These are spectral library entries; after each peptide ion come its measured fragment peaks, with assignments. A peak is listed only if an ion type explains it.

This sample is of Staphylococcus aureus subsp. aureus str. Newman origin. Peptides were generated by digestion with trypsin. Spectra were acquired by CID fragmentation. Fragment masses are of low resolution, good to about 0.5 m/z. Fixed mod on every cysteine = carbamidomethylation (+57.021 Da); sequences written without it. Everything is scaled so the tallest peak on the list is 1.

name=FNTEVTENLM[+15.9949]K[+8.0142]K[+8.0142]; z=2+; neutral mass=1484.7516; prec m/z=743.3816
438.36; 0.14 (y3)
474.31; 0.12 (b4-H2O)
573.44; 0.19 (b5-H2O)
612.75; 0.87 (y10++)
669.79; 0.27 (y11++)
734.18; 1.00 (precursor-H2O++)
794.50; 0.29 (y6)
895.61; 0.93 (y7)
994.61; 0.67 (y8)
1123.68; 0.33 (y9)
1224.71; 0.26 (y10)
Confidence: almost certain, 99%

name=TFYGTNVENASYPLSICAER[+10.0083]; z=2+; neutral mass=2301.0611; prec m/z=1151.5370
545.33; 0.07 (y4)
658.45; 0.04 (y5)
745.48; 0.19 (y6)
760.52; 0.05 (y13++)
766.61; 0.05 (b7-NH3)
955.54; 1.00 (y8)
1079.57; 0.09 (b10-H2O)
1097.66; 0.16 (b10)
1118.66; 0.29 (y9)
1205.71; 0.32 (y10)
1276.61; 0.16 (y11)
1329.72; 0.17 (b12-H2O)
1347.61; 0.17 (b12)
1390.84; 0.14 (y12)
1519.73; 0.36 (y13)
1557.91; 0.06 (b14)
1733.05; 0.07 (y15)
1918.10; 0.04 (b17)
Confidence: almost certain, 99%

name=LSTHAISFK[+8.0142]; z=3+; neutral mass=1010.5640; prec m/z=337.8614
173.20; 0.02 (a2)
201.07; 0.03 (b2)
389.26; 0.02 (y3)
406.22; 0.30 (y7++)
440.72; 0.04 (y8-H2O++)
449.75; 1.00 (y8++)
502.33; 0.02 (y4)
573.37; 0.02 (y5)
Confidence: almost certain, 99%

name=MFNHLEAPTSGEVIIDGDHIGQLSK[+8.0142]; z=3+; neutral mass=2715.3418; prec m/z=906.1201
481.92; 0.18 (y9++)
502.34; 0.13 (a4)
540.36; 0.27 (y5)
595.83; 0.20 (y11++)
615.35; 0.17 (a5)
653.51; 0.18 (y6)
657.92; 0.33 (b12++)
698.56; 0.21 (b13-H2O++)
707.64; 0.36 (b13++)
755.16; 0.23 (b14-H2O++)
764.03; 0.30 (b14++)
772.44; 0.31 (b6)
775.68; 0.31 (y22+++)
790.61; 0.22 (y7)
813.67; 0.38 (y23+++)
838.50; 0.32 (y16++)
843.51; 0.54 (b7)
862.58; 0.14 (y24+++)
888.50; 0.41 (y8-NH3 or y17++)
937.92; 0.60 (y18++)
962.67; 0.33 (y9)
973.19; 0.50 (y19++)
1028.70; 0.28 (y20-H2O++)
1032.76; 0.20 (b19++)
1037.78; 1.00 (y20++)
1077.60; 0.66 (y10)
1078.68; 0.18 (y10 isotope)
1093.97; 0.46 (y21++)
1162.86; 0.17 (y22++)
1181.91; 0.21 (b22++)
1190.69; 0.59 (y11)
1191.79; 0.25 (y11 isotope)
1238.42; 0.21 (b23++)
1303.81; 0.39 (y12)
1314.65; 0.18 (b12)
1413.67; 0.21 (b13)
Confidence: almost certain, 99%